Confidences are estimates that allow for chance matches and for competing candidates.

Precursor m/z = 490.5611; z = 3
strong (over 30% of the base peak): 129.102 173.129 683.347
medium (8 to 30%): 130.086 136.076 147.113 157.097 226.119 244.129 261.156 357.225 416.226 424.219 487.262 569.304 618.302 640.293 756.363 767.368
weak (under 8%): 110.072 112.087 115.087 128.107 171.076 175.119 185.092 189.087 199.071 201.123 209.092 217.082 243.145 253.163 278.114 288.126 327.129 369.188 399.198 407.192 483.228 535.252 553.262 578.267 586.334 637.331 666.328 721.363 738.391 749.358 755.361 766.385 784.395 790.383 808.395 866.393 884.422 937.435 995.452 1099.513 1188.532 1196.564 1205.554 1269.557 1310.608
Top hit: SIRPDNM[Oxidation]SEYNK
Certainty: 99%
Formula: C60H96N18O23S
Calculated mass: 1468.6616 Da
Explained intensity: 65%
Bonds covered: 9 of 11
Neutral mass: 1468.661 Da
Order not shown by the fragments: S1-I2, P4-D5
Fragment annotation:
112.087: imm(R-NH3)
129.102: y1-H2O
130.086: y1-NH3
136.076: imm(Y)
147.113: y1
173.129: a2
189.087: SE-CO internal
199.071: SE-H2O internal
201.123: b2
217.082: SE internal
243.145: y2-H2O
244.129: y2-NH3
261.156: y2
278.114: YN internal
327.129: PDN internal
357.225: b3
369.188: RPD internal
407.192: y3-NH3
424.219: y3
483.228: RPDN internal
535.252: y4-H2O
553.262: y4
569.304: b5
640.293: y5
683.347: b6
766.385: b7-CH4SO
1205.554: y10-CH4SO
1269.557: y10

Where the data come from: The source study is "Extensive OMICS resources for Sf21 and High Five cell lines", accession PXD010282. Species listed for the study: Spodoptera frugiperda and Trichoplusia ni. Recorded for this sample: strain: Sf21; material: cells; extract: tryptic peptides, high pH reversed-phase prefractionated; method: MaxQuant Andromeda peak list, HCD FTMS. Proteolysis: trypsin. The software merged each recognised isotope cluster into one peak at charge 1.